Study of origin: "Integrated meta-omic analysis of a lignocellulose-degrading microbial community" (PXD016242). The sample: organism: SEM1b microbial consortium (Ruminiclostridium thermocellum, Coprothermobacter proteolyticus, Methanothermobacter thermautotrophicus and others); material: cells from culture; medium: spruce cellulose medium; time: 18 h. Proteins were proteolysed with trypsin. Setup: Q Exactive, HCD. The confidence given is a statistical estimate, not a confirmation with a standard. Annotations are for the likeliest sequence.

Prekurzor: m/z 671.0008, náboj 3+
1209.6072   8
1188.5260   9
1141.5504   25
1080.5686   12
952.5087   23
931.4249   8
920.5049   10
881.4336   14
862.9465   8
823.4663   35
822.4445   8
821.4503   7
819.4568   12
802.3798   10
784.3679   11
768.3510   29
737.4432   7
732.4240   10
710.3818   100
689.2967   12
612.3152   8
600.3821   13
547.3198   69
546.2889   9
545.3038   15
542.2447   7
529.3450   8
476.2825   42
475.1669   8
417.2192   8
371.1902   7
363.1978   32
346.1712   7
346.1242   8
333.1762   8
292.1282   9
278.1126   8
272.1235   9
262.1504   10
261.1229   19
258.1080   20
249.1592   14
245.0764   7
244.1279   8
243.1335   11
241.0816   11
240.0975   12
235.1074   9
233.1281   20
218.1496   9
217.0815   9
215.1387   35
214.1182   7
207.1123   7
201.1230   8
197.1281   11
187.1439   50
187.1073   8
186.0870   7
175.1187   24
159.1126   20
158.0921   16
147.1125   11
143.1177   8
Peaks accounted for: 158.0921 [y1-NH3], 175.1187 [y1], 187.1439 [a2], 197.1281 [b2-H2O], 207.1123 [int(YA-CO)], 215.1387 [b2], 217.0815 [int(TD)], 235.1074 [int(YA)], 240.0975 [int(EQ-H2O)], 243.1335 [int(EL)], 245.0764 [int(DE)], 258.1080 [int(EQ)], 262.1504 [y2], 346.1242 [int(TDE)], 346.1712 [y3-NH3], 363.1978 [y3], 371.1902 [int(LEQ)], 475.1669 [int(TDEE)], 476.2825 [y4], 542.2447 [b5-H2O], 547.3198 [y5], 689.2967 [b6], 710.3818 [y6], 784.3679 [b7-H2O], 802.3798 [b7], 823.4663 [y7], 931.4249 [b8], 952.5087 [y8], 1080.5686 [y9], 1188.5260 [b10], 1209.6072 [y10]
Putative IDs:
1) TLTDEELEQELYALTSR | confident
Formula: C86H139N21O34
Calculated mass: 2009.9793 Da
Precursor error: +0.6 ppm
Intensity explained: 63%
Backbone bonds with an ion: 12 of 16
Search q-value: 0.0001
Source protein: Thiamine biosynthesis enzyme (COPRO5265_0141, B5Y6W4)